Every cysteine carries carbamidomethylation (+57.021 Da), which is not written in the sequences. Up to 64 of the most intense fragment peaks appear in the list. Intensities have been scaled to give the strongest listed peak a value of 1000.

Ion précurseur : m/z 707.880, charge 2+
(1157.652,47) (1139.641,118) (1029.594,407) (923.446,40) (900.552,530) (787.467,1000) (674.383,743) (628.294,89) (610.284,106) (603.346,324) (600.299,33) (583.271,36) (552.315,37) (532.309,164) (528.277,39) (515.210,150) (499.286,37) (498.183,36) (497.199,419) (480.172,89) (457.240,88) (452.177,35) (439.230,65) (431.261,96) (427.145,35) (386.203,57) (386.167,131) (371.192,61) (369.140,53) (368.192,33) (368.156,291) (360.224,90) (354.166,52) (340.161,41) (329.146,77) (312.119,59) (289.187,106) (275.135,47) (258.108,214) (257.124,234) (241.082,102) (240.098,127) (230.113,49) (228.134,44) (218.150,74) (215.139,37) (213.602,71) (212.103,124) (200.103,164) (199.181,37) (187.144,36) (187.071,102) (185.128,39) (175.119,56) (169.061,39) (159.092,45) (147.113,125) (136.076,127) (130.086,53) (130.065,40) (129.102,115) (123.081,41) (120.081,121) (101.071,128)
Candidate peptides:
- EGAQEIIAATAAAAK | 99%
Molecular formula: C60H103N17O22
Monoisotopic mass: 1413.7464 Da
Backbone bonds with an ion: 13 of 14
Neutral mass: 1413.745 Da
Residues whose order the peaks leave open: E1-G2
What each peak is:
(1157.652,47)(y12) (1139.641,118)(y12-18) (1029.594,407)(y11) (923.446,40)(?) (900.552,530)(y10) (787.467,1000)(y9) (674.383,743)(y8) (628.294,89)(b6) (610.284,106)(b6-18) (603.346,324)(y7) (600.299,33)(a6) (583.271,36)(?) (552.315,37)(?) (532.309,164)(y6) (528.277,39)(?) (515.210,150)(b5) (499.286,37)(?) (498.183,36)(b5-17) (497.199,419)(b5-18) (480.172,89)(?) (457.240,88)(?) (452.177,35)(?) (439.230,65)(?) (431.261,96)(y5) (427.145,35)(?) (386.203,57)(?) (386.167,131)(b4) (371.192,61)(internal QEI) (369.140,53)(b4-17) (368.192,33)(?) (368.156,291)(b4-18) (360.224,90)(y4) (354.166,52)(?) (340.161,41)(?) (329.146,77)(internal AQE) (312.119,59)(?) (289.187,106)(y3) (275.135,47)(?) (258.108,214)(b3) (257.124,234)(internal GAQ) (241.082,102)(?) (240.098,127)(b3-18) (230.113,49)(a3) (228.134,44)(?) (218.150,74)(y2) (215.139,37)(?) (213.602,71)(?) (212.103,124)(?) (200.103,164)(internal AQ) (199.181,37)(?) (187.144,36)(?) (187.071,102)(b2) (185.128,39)(internal IA) (175.119,56)(?) (169.061,39)(b2-18) (159.092,45)(?) (147.113,125)(y1) (136.076,127)(?) (130.086,53)(y1-17) (130.065,40)(?) (129.102,115)(y1-18) (123.081,41)(?) (120.081,121)(?) (101.071,128)(immonium Q)

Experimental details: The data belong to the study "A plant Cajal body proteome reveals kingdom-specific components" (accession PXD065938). Sampled organism(s): Nicotiana benthamiana. Peptides were produced with trypsin as the protease. The software merged each recognised isotope cluster into one peak at charge 1.